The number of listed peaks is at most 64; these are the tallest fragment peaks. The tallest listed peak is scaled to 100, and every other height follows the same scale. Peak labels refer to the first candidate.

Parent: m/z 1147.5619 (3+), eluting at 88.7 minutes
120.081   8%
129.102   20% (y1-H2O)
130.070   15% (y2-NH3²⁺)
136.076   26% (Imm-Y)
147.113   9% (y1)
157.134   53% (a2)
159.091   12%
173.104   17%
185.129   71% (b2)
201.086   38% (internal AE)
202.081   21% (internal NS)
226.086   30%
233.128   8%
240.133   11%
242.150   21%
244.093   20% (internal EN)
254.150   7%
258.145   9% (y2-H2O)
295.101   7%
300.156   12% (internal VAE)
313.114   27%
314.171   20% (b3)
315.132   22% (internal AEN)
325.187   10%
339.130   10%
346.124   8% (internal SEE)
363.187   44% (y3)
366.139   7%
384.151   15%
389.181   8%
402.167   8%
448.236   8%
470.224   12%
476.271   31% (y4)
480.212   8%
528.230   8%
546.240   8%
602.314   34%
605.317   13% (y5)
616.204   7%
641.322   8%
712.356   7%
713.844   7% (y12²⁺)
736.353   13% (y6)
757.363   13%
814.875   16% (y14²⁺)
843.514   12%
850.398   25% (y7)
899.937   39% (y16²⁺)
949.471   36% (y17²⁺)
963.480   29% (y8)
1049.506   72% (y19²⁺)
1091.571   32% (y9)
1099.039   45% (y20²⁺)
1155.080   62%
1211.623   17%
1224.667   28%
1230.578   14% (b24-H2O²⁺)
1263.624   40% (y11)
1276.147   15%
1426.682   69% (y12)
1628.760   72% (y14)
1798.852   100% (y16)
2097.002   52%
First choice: LAENSASSEELLVAEVGISDYGDKLNMELSEK
Certainty: almost certain
PTMs: none | Explained intensity: 67% | Backbone bonds with an ion: 17 of 31 | Organism: Mus musculus | Neutral mass: 3439.664 Da

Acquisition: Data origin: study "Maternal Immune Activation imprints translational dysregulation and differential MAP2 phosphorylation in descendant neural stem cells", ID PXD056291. Sample source (organism): Mus musculus. Urea lysis, DTT/IAM, trypsin bead digestion, desalting and TiO2 phosphopeptide enrichment on AssayMAP Bravo; nanoLC (90 min gradient) on Q Exactive Plus, data-dependent HCD. The sample: material: neural stem cell line from fetal forebrain. Protease for the digest: trypsin.